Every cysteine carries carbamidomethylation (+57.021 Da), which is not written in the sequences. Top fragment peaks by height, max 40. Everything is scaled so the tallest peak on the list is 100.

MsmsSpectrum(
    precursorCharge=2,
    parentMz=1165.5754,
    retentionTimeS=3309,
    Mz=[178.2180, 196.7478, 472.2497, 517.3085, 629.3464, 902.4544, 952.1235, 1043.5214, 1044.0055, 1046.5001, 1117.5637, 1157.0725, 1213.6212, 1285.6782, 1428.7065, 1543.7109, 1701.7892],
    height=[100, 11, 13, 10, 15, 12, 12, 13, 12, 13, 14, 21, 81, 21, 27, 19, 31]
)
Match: MLAAK[GG]SADGSAPAGEGEGVTLQR
Probability correct: 0.90
Modified residues: a diglycine remnant of ubiquitin on K5
Mass error: +1.3 ppm
Taxon: Homo sapiens
Observed mass: 2329.136 Da
Identified fragments: 517.3085 = y4, 1213.6212 = y12, 1428.7065 = y15, 1543.7109 = y16, 1701.7892 = y18, 1043.5214 = y21²⁺, 629.3464 = b5, 902.4544 = b8, 1046.5001 = b10, 1157.0725 = prec-NH3²⁺, 472.2497 = internal AAK[GG]S

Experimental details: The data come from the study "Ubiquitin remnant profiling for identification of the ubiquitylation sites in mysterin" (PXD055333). The specimen is from Homo sapiens. The sample: strain: HEK293T; material: cells; extract: K-ε-GG ubiquitin remnant peptide enrichment. The digestion used trypsin. Which instrument and fragmentation? Orbitrap Fusion Lumos and HCD.